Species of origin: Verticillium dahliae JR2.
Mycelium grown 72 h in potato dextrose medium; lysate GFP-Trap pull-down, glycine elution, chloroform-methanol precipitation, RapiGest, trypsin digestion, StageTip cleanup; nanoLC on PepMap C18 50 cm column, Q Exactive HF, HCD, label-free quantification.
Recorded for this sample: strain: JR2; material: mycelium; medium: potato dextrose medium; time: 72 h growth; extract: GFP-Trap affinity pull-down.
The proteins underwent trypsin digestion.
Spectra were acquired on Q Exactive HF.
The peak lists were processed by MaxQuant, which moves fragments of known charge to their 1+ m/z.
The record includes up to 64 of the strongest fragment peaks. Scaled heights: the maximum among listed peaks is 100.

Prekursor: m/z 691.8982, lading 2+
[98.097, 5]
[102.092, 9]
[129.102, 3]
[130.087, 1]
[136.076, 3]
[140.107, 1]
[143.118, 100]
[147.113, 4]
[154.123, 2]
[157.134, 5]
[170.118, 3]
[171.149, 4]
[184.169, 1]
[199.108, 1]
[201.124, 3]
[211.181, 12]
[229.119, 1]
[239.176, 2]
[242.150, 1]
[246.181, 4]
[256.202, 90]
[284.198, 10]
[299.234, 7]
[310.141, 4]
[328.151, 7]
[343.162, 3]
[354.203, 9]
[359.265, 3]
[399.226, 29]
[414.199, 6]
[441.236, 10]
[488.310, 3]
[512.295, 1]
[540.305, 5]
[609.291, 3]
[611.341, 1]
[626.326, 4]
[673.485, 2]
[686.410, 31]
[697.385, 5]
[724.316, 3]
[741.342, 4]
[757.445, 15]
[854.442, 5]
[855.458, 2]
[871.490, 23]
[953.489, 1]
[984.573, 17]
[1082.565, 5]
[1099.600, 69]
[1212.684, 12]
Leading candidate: [Carbamidomethyl]-LIDLNAPTEIVK (prob. 0.80)
Observed mass: 1381.782 Da
Peak identities: 129.10: y1-H2O; 130.09: y1-NH3; 143.12: a1; 147.11: y1; 199.11: int PT; 201.12: int ID-CO; 229.12: int ID; 246.18: y2; 256.20: a2; 284.20: b2; 310.14: int PTE-H2O; 328.15: int PTE; 343.16: int DLN; 359.27: y3; 399.23: b3; 414.20: int DLNA; 441.24: int PTEI; 488.31: y4; 540.31: int PTEIV; 686.41: y6; 697.39: b6; 757.45: y7; 871.49: y8; 984.57: y9; 1082.57: y10-NH3; 1099.60: y10; 1212.68: y11